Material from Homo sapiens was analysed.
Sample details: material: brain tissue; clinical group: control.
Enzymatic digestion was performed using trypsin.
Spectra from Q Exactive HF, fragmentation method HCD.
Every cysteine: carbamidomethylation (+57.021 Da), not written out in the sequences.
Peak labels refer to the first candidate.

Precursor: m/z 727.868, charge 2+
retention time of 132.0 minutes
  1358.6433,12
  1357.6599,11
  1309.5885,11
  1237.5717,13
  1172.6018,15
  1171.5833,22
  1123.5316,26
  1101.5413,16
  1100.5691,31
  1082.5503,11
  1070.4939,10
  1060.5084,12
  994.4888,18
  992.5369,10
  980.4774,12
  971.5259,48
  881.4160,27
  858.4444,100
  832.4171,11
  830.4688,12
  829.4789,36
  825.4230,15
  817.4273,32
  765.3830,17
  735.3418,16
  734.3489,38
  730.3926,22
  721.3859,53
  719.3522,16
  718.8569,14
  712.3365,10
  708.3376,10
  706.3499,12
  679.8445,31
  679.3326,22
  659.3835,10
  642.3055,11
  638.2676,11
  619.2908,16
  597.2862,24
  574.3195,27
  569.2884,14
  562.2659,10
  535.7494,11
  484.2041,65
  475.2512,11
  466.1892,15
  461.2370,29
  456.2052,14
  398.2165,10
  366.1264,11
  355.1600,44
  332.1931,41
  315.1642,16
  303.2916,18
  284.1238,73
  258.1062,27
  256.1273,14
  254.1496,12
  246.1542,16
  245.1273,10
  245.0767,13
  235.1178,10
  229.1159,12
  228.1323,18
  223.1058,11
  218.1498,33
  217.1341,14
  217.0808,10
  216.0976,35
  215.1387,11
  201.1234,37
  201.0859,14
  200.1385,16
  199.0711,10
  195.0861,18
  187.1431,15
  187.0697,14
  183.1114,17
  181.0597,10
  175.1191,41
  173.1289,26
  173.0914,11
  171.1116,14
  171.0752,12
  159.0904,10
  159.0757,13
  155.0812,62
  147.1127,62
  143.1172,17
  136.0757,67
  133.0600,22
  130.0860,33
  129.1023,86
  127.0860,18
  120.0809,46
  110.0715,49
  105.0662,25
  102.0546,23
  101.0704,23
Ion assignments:
  102.0546 E immonium
  110.0715 H immonium
  120.0809 F immonium
  127.0860 a2+
  129.1023 y1-H2O+
  130.0860 y1-NH3+
  147.1127 y1+
  155.0812 b2+
  159.0757 int. GE-CO
  173.0914 int. EA-CO
  187.0697 int. GE
  200.1385 y2-H2O+
  201.0859 int. EA
  201.1234 y2-NH3+
  218.1498 y2+
  256.1273 a3+
  258.1062 int. GEA
  284.1238 b3+
  315.1642 y3-NH3+
  332.1931 y3+
  355.1600 b4+
  398.2165 int. IHF
  456.2052 a5+
  461.2370 y4+
  466.1892 b5-H2O+
  484.2041 b5+
  562.2659 b10++
  569.2884 a6+
  574.3195 y5+
  597.2862 b6+
  619.2908 b11++
  642.3055 y11-NH3++
  679.3326 y12++
  706.3499 a7+
  718.8569 prec-H2O++
  719.3522 prec-NH3++
  721.3859 y6+
  734.3489 b7+
  858.4444 y7+
  881.4160 b8+
  971.5259 y8+
  994.4888 b9+
  1082.5503 y9-H2O+
  1100.5691 y9+
  1123.5316 b10+
  1237.5717 b11+
  1357.6599 y12+
ID: PGEAEIHFLENAK
Chance of being right: 0.99
Chemical formula: C65H99N17O21
Intensity explained: 61%
Cleavages seen: 12 of 12
Protein match: Band 4.1-like protein 1 (EPB41L1, Q9H4G0)
Protein positions: 266-278
Species: Homo sapiens
Neutral mass: 1453.721 Da
Order taken from the database: none